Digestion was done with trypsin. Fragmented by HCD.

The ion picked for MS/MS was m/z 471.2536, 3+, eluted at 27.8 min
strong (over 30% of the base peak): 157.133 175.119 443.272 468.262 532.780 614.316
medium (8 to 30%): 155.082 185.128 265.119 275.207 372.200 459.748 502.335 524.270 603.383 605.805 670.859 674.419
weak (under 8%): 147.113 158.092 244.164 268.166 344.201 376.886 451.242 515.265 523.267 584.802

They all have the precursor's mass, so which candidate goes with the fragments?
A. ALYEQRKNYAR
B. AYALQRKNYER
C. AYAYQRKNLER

A fits best. b and y ions matched: 7 for A, 2 for B and 2 for C.

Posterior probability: 99%
Peak annotations:
175.12  y1 +R
523.27  y4 +NYA
468.26  y7^2+ +QRK
532.78  y8^2+ +E
614.32  y9^2+ +Y
670.86  y10^2+ +L
185.13  b2 +AL
158.09  y1-NH3
459.75  y7-NH3^2+
524.27  y8-NH3^2+
605.81  y9-NH3^2+
372.20  b6-H2O^2+
157.13  a2